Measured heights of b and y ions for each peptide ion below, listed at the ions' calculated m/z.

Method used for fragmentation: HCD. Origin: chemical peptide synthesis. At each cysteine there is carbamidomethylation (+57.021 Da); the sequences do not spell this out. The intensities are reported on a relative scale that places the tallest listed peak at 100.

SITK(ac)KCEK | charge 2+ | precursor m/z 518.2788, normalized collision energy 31
(147.113, 17) [y1] (201.123, 39) [b2] (276.155, 5) [y2] (302.171, 2) [b3] (367.697, 5) [y5^2] (418.221, 58) [y6^2]
(436.186, 18) [y3] (474.763, 13) [y7^2] (564.281, 26) [y4] (734.387, 27) [y5] (760.402, 2) [b6] (835.434, 100) [y6]
(889.445, 5) [b7]

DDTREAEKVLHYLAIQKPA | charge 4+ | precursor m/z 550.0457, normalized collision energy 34
(187.108, 72) [y2] (231.061, 3) [b2] (278.676, 3) [y5^2] (309.130, 1) [b5^2] (314.195, 2) [y6^2] (315.203, 14) [y3]
(432.218, 16) [b11^3] (443.261, 8) [y4] (452.269, 2) [y8^2] (486.572, 13) [b12^3] (488.210, 2) [b4] (522.751, 2) [b9^2]
(524.267, 7) [b13^3] (547.946, 7) [b14^3] (556.345, 8) [y5] (577.340, 2) [y10^2] (579.293, 3) [b10^2] (617.253, 5) [b5]
(626.874, 2) [y11^2] (627.382, 28) [y6] (647.823, 100) [b11^2] (656.374, 4) [y17^3] (688.290, 5) [b6] (729.355, 27) [b12^2]
(740.466, 5) [y7] (785.897, 7) [b13^2] (817.332, 8) [b7] (821.415, 20) [b14^2] (877.957, 8) [b15^2] (941.987, 5) [b16^2]

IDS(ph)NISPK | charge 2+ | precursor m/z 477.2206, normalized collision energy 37
(147.113, 31) [y1] (229.118, 8) [b2] (244.166, 100) [y2] (331.198, 74) [y3] (444.282, 5) [y4] (510.160, 1) [b4]
(558.325, 4) [y5] (840.350, 2) [y7]

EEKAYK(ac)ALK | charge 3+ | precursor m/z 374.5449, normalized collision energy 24
(147.113, 53) [y1] (166.121, 5) [y3^2] (251.173, 14) [y4^2] (260.197, 36) [y2] (331.234, 100) [y3] (332.705, 11) [y5^2]
(432.271, 19) [y7^2] (458.225, 1) [b4] (496.792, 4) [y8^2] (501.340, 61) [y4] (664.403, 7) [y5] (735.440, 5) [y6]

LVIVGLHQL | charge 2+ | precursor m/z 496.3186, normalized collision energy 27
(213.160, 82) [b2] (260.160, 2) [y2] (326.244, 20) [b3] (333.700, 2) [y6^2] (390.242, 6) [y7^2] (397.219, 22) [y3]
(425.312, 2) [b4] (510.303, 4) [y4] (567.325, 57) [y5] (666.393, 57) [y6] (779.477, 100) [y7] (878.546, 9) [y8]

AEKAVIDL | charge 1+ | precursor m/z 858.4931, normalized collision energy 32
(201.087, 6) [b2] (247.129, 4) [y2] (329.182, 26) [b3] (400.219, 99) [b4] (499.287, 100) [b5] (612.372, 41) [b6]
(658.413, 16) [y6] (727.398, 17) [b7]